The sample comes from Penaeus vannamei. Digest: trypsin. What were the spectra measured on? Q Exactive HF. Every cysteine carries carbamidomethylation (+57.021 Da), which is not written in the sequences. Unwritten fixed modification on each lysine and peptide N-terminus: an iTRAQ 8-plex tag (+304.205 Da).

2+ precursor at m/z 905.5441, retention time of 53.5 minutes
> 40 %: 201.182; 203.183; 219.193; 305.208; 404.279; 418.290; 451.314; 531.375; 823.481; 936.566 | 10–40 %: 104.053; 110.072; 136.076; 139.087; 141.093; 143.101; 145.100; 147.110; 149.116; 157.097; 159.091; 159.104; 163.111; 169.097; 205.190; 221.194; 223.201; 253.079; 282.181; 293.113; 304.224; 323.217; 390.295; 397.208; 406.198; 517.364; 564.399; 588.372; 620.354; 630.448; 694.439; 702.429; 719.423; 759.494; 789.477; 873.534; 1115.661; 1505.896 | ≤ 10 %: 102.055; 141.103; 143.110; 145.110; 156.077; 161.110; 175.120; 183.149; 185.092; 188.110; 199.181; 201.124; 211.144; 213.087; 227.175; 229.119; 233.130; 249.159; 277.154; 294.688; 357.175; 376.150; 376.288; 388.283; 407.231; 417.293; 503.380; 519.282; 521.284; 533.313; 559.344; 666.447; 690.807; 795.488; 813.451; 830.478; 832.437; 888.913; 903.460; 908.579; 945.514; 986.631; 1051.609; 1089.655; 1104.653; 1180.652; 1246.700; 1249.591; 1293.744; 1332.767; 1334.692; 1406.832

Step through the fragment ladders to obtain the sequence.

The neutral mass of the precursor (m/z 905.5441, 2+) is 1809.074 Da.

y fragments, read from the C-terminus, starting with one water and one proton (19.018):
y1 451.314: +432.296 = K(+304.21)
y2 564.399: +113.085 = L/I
y(n) 1051.609: +487.210 = an unread stretch
y(n) 1180.652: +129.043 = E
y(n) 1293.744: +113.092 = L/I
y(n) 1406.832: +113.088 = L/I
Last y ion to whole peptide (MH+): 403.25 = V with the terminal +304.21

Here is the b series, read from the N-terminus and starting from a proton (1.007):
b1 404.279: +403.272 = V with the terminal +304.21
b2 517.364: +113.085 = L/I
b3 630.448: +113.084 = L/I
b4 759.494: +129.046 = E
b5 873.534: +114.040 = N
b6 986.631: +113.097 = L/I
b7 1115.661: +129.030 = E
b8 1246.700: +131.039 = M
How far from the last b ion to MH+ minus water? 545.37 = a mass that would fit K(+304.21) + L/I

The matched peptide is VLLENIEMIK, calculated mass 1809.090 Da. These steps cannot tell L from I.

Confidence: 90%
Peak assignments: {"451.314": "y1", "404.279": "b1", "517.364": "b2", "873.534": "b5", "630.448": "b3", "564.399": "y2", "1115.661": "b7", "104.053": "M immonium", "759.494": "b4", "102.055": "E immonium", "376.288": "a1", "1406.832": "y9", "1246.700": "b8", "986.631": "b6", "1051.609": "y6", "1180.652": "y7", "1293.744": "y8"}